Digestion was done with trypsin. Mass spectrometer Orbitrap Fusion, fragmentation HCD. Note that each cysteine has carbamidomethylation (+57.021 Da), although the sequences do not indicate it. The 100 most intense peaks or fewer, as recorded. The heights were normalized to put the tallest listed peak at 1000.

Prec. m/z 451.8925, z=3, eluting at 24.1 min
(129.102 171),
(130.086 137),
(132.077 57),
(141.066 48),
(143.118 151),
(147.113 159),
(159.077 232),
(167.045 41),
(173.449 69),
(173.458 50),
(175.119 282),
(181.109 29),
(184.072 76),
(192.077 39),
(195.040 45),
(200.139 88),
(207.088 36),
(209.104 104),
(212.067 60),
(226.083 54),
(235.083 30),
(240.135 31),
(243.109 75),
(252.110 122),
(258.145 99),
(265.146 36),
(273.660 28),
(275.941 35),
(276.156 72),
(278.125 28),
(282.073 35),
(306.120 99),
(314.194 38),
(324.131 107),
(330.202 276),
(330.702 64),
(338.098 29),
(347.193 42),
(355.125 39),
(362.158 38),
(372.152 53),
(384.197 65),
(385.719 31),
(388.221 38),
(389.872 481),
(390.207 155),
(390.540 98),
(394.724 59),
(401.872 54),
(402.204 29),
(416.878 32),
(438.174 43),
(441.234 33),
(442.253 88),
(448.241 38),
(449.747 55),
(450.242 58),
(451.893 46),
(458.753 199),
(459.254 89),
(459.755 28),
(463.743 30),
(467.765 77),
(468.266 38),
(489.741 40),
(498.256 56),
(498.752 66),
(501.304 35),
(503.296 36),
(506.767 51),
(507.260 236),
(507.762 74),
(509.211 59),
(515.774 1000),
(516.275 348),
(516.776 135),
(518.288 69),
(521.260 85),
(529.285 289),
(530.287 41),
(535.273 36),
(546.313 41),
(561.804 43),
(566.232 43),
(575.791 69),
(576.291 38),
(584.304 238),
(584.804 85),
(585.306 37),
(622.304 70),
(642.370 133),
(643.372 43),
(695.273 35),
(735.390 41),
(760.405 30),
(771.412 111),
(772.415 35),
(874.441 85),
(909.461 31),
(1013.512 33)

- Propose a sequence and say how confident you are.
  1. DAHNQELSQRR, 0.99

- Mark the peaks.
  159.077 a2, 175.119 y1, 181.109 int(AH-CO), 209.104 int(AH), 243.109 int(NQ), 252.110 int(HN), 265.146 y4-NH3(2+), 273.660 y4(2+), 306.120 b3-H2O, 314.194 y2-NH3, 324.131 b3, 330.202 y5(2+), 330.702 y5(2+)+i, 372.152 int(NQE), 385.719 y6-H2O(2+), 389.872 y9(3+), 390.207 y9(3+)+i, 390.540 y9(3+)+2i, 394.724 y6(2+), 438.174 b4, 442.253 y3-NH3, 449.747 y7-H2O(2+), 450.242 y7-NH3(2+), 451.893 precursor(3+), 458.753 y7(2+), 459.254 y7(2+)+i, 459.755 y7(2+)+2i, 506.767 y8-H2O(2+), 507.260 y8-NH3(2+), 507.762 y8-NH3(2+)+i, 509.211 int(HNQE), 515.774 y8(2+), 516.275 y8(2+)+i, 516.776 y8(2+)+2i, 529.285 y4-NH3, 530.287 y4-NH3+i, 546.313 y4, 566.232 b5, 575.791 y9-NH3(2+), 576.291 y9-NH3(2+)+i, 584.304 y9(2+), 584.804 y9(2+)+i, 585.306 y9(2+)+2i, 642.370 y5-NH3, 643.372 y5-NH3+i, 695.273 b6, 771.412 y6-NH3, 772.415 y6-NH3+i, 1013.512 y8-NH3